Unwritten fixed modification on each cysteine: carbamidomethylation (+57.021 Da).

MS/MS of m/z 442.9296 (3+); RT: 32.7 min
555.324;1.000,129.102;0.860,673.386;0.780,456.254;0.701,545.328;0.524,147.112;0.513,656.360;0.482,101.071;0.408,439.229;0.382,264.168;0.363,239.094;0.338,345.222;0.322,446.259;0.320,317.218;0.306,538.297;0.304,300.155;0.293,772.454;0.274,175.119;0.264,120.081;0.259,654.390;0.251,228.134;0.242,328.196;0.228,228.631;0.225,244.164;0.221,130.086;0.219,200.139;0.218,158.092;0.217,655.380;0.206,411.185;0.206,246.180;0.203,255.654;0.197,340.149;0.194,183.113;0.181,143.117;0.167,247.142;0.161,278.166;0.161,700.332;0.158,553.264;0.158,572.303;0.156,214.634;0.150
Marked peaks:
147.112  y1 +K
246.180  y2 +V
317.218  y3 +A
446.259  y4 +E
545.328  y5 +V
673.386  y6 +Q
772.454  y7 +V
200.139  b2 +KA
328.196  b3 +Q
456.254  b4 +Q
228.631  b4^2
555.324  b5 +V
278.166  b5^2
654.390  b6 +V
129.102  y1-H2O
130.086  y1-NH3
655.380  y6-H2O
656.360  y6-NH3
183.113  b2-NH3
439.229  b4-NH3
538.297  b5-NH3
228.134  QV internal
300.155  VEA internal
101.071  Q immonium
What it could be:
- KAQQVVQVEAVK - 99%
Theoretical neutral mass: 1325.7667 Da | Error: +0.2 ppm | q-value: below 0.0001 | Species: Marchantia polymorpha | Neutral mass: 1325.767 Da

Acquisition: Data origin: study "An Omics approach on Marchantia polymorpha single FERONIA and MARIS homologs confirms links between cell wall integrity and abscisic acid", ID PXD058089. The sample was obtained from Marchantia polymorpha. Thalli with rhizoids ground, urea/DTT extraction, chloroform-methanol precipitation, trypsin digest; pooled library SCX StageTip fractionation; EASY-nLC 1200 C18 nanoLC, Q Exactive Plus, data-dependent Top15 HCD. Conditions of this sample: run type: fraction series; material: thallus with rhizoids; pooled conditions: Tak-1, Tak-2, Mpfer-1, Mpmri-1; extract: strong cation exchange fractionation; fraction: SCX fraction 8. Protease: trypsin. Note that the data were acquired on Q Exactive Plus with HCD fragmentation.